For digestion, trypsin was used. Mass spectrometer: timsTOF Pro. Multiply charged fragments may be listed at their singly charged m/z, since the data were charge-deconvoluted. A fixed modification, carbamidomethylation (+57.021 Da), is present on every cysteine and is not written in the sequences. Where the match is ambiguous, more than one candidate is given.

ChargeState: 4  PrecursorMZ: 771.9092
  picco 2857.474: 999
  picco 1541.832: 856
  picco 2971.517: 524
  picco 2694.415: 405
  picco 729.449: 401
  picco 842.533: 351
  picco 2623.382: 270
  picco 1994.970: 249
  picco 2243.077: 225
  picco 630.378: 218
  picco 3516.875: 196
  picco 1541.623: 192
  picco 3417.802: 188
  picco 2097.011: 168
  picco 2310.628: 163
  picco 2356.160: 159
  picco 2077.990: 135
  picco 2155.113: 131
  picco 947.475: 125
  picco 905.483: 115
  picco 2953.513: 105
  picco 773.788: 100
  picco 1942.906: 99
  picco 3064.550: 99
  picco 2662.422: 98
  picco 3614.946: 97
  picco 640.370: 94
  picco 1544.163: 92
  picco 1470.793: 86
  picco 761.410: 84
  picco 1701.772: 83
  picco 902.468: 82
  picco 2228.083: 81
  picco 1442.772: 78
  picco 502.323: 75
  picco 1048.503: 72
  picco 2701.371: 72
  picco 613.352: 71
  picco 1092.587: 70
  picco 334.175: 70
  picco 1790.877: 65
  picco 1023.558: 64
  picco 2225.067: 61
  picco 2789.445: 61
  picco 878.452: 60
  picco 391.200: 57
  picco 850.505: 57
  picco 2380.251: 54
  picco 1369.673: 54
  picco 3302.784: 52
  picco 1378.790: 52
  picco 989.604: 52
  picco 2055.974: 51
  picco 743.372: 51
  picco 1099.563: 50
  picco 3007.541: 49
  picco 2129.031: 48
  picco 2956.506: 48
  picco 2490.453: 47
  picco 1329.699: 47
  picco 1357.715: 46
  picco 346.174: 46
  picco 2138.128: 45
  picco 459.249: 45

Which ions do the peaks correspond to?
502.323 is y(4), 630.378 is y(5) +Q, 729.449 is y(6) +V, 842.533 is y(7) +L, 989.604 is y(8) +F, 1092.587 is y(19)^2, 2623.382 is y(22) +YYL, 2694.415 is y(23) +A, 2857.474 is y(24) +Y, 2971.517 is y(25) +N, 391.200 is b(3) +LNY, 743.372 is b(12)^2, 1790.877 is b(15) +SFA, 1994.970 is b(17) +FG, 1048.503 is b(18)^2 +T, 2243.077 is b(19) +F, 2356.160 is b(20) +L, 613.352 is y(5)-NH3, 2953.513 is y(25)-H2O, 2077.990 is b(18)-H2O, 2225.067 is b(19)-H2O

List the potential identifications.
LNYAYYLHHGRPSFAFGTFLVQELIK
Chance of being right: 0.99
Close rivals: none in contention

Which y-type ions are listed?
y4, y5, y6, y7, y8, y19, y22, y23, y24 and y25.

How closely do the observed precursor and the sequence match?
Calculated m/z: 771.9078; error: +1.8 ppm.